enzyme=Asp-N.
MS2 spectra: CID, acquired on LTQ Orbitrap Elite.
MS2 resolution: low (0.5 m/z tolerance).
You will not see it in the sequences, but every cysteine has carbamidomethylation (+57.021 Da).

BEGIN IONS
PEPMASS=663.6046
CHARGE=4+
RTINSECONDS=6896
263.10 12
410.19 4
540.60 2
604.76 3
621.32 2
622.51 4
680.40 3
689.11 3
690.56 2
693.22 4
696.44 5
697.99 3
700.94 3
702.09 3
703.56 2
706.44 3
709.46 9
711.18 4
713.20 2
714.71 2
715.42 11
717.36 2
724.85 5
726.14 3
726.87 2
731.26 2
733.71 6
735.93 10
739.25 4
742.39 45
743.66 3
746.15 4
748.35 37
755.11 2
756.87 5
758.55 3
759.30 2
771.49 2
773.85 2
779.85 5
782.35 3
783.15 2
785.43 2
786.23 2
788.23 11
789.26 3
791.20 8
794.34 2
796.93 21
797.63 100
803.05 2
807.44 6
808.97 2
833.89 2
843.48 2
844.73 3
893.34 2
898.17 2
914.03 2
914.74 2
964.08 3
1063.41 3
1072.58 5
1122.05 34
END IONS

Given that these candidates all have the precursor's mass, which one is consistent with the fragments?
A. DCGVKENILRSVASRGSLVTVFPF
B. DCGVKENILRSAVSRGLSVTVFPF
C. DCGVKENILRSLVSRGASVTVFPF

The answer is C, DCGVKENILRSLVSRGASVTVFPF. Matched fragment ions of the b and y series: 14 for A, 14 for B and 17 for C.

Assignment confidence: near certain
Fragment matches: 748.35 [b21^3], 1122.05 [b21^2], 263.10 [y2], 715.42 [b20^3], 709.46 [y6], 410.19 [y3], 690.56 [y13^2]